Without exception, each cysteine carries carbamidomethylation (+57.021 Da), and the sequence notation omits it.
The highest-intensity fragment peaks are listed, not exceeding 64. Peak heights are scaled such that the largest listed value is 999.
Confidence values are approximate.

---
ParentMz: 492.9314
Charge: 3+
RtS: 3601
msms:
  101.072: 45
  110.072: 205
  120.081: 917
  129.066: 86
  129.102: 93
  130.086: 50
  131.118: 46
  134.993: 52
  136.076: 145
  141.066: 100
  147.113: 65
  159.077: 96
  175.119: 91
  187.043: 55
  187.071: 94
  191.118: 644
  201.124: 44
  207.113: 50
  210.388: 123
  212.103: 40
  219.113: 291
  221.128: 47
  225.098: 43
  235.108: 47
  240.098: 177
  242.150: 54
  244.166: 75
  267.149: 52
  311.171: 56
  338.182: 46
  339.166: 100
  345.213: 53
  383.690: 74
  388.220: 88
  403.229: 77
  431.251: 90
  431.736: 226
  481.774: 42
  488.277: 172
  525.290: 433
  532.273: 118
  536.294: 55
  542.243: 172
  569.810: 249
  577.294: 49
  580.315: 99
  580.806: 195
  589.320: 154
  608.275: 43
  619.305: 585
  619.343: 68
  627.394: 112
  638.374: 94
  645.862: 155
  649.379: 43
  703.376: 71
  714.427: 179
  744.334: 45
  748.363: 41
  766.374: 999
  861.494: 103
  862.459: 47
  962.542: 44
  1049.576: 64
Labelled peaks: 101.072 immonium Q; 120.081 immonium F; 129.102 y1-H2O; 130.086 y1-NH3; 147.113 y1; 159.077 a2; 187.071 b2; 244.166 y2; 431.251 y8(2+); 481.774 y9(2+); 525.290 y10(2+); 580.315 y11-H2O(2+); 580.806 y11-NH3(2+); 589.320 y11(2+); 627.394 y6; 645.862 y12(2+); 703.376 y13(2+); 714.427 y7; 861.494 y8; 962.542 y9; 1049.576 y10
Call: ADLQSTFSGGRIPK
Assignment confidence: 99%
Mods: none; Chemical formula: C64H105N19O21; Calculated monoisotopic mass: 1475.7732 Da; Error: -0.6 ppm; Intensity explained: 35%; From protein: Protein MCM10 homolog (MCM10, Q7L590); Position in protein: 428-441; Organism: Homo sapiens; Measured neutral mass: 1475.772 Da; Order taken from the database: G9-I12

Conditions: Sample organism: Homo sapiens. The sample: strain: U2OS; material: cells; method: Q Exactive HF. The protein sample was treated with trypsin for digestion. Acquired with HCD fragmentation.